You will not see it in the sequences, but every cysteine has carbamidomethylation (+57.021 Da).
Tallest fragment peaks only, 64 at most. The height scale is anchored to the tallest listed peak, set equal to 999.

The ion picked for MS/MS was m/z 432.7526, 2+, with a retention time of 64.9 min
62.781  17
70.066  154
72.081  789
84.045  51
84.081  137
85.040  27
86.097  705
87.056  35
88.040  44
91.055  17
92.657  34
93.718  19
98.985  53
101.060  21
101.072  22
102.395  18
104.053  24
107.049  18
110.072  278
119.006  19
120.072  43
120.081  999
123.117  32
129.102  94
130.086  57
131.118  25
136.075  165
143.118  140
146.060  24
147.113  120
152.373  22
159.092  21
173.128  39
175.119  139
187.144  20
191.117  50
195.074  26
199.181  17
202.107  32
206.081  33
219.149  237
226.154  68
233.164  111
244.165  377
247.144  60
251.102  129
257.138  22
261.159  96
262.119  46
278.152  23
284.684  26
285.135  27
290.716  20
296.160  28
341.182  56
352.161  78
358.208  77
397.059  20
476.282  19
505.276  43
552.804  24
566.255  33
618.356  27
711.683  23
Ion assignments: y1+ +K 147.113; y2+ +P 244.165; y3+ +N 358.208; y4+ +F 505.276; y5+ +I 618.356; b2+ +VF 247.144; y1-H2O+ 129.102; y1-NH3+ 130.086; y2-H2O+ 226.154; y3-NH3+ 341.182; a2+ 219.149; int. FI-CO 233.164; int. FI 261.159; int. FN 262.119; Imm-P 70.066; Imm-V 72.081; Imm-K-NH3 84.081; Imm-L/I 86.097; Imm-N 87.056; Imm-F 120.081
First choice: VFIFNPK [firm, 99%]
Modifications: none
Formula: C44H65N9O9
Precursor mass error: +0.1 ppm
Cleavages seen: 5 of 6
Protein: Kelch-like protein 41 (KLHL41, O60662)
Species: Homo sapiens
Precursor neutral mass: 863.491 Da
Order taken from the database: V1-F2

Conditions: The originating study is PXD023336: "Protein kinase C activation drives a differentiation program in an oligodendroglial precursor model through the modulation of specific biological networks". The sample was prepared from Homo sapiens. The study examines how protein kinase C stimulation by phorbol ester (PMA) drives differentiation of the MO3.13 human oligodendroglial cell line, using label-free shotgun proteomics. Only untreated control runs are present in this set. The sample: strain: MO3.13 oligodendroglial cell line; material: cells; treatment: untreated control; medium: DMEM high glucose with 10% FBS. Proteins were subjected to digestion with trypsin. Spectra were acquired by HCD fragmentation; the instrument was Q Exactive.